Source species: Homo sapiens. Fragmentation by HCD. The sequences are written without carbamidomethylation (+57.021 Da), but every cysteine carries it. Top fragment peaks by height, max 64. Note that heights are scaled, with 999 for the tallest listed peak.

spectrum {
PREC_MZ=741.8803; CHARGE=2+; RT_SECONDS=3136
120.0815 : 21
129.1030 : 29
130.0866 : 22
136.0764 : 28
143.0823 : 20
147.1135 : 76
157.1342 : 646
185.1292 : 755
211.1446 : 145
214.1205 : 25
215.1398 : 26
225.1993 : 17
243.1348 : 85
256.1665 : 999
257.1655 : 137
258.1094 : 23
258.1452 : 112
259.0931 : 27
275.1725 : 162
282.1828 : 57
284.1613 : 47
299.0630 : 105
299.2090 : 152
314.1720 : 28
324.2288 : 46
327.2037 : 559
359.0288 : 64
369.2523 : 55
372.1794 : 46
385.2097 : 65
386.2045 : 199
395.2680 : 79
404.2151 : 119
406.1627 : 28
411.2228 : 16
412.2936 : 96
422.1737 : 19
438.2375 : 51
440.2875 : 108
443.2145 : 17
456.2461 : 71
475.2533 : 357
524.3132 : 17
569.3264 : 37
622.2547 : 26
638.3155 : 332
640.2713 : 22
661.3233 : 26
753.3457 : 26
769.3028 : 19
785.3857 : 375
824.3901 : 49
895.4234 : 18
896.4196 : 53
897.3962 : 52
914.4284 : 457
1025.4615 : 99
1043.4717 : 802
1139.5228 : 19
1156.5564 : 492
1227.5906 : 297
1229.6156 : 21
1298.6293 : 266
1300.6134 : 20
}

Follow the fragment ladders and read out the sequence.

The precursor ion at m/z 741.8803 carries charge 2+, so its neutral mass is 1481.746 Da.

y series, read from the C-terminus, beginning at water plus a proton (19.018):
y1 147.1135: +128.0957 = K
y2 275.1725: +128.0590 = Q
y3 404.2151: +129.0426 = E
y4 475.2533: +71.0382 = A
y5 638.3155: +163.0622 = Y
y6 785.3857: +147.0702 = F
y7 914.4284: +129.0427 = E
y8 1043.4717: +129.0433 = maybe E
y9 1156.5564: +113.0847 = L/I
y10 1227.5906: +71.0342 = A
y11 1298.6293: +71.0387 = A
Step from the last y ion to MH+: 184.12 = tentatively A + L/I, order unknown

b ions in order from the N-terminus, measured from a proton (1.007):
b2 185.1292: +184.1219 = tentatively A + L/I, order unknown
b3 256.1665: +71.0373 = A
b4 327.2037: +71.0372 = A
b5 440.2875: +113.0838 = L/I
b6 569.3264: +129.0389 = maybe E

The steps fix (184.1219 Da)AAL(129.0389 Da)EFYAEQK, where a mass stands for residues that they leave open. Each L may be isoleucine.

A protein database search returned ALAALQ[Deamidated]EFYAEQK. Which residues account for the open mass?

Gap 184.1219 -> AL (184.121)
Gap 129.0389 -> Q[Deamidated] (129.043)
Its calculated mass is 1481.740 Da, and the precursor gives 1481.746.

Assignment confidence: confident, 99%
Marked peaks: imm F = 120.0815 | y1-H2O = 129.1030 | y1-NH3 = 130.0866 | imm Y = 136.0764 | AA internal = 143.0823 | y1 = 147.1135 | a2 = 157.1342 | b2 = 185.1292 | LQ[Deamidated]-CO internal = 215.1398 | LQ[Deamidated] internal = 243.1348 | b3 = 256.1665 | EQ internal = 258.1094 | y2-NH3 = 258.1452 | Q[Deamidated]E internal = 259.0931 | y2 = 275.1725 | a4 = 299.2090 | ALQ[Deamidated] internal = 314.1720 | b4 = 327.2037 | LAAL internal = 369.2523 | LQ[Deamidated]E internal = 372.1794 | AALQ[Deamidated] internal = 385.2097 | y3-H2O = 386.2045 | y3 = 404.2151 | Q[Deamidated]EF internal = 406.1627 | a5 = 412.2936 | b5 = 440.2875 | ALQ[Deamidated]E internal = 443.2145 | y4 = 475.2533 | b6 = 569.3264 | y5 = 638.3155 | y6 = 785.3857 | y7-H2O = 896.4196 | y7-NH3 = 897.3962 | y7 = 914.4284 | y8-H2O = 1025.4615 | y8 = 1043.4717 | y9-NH3 = 1139.5228 | y9 = 1156.5564 | y10 = 1227.5906 | y11 = 1298.6293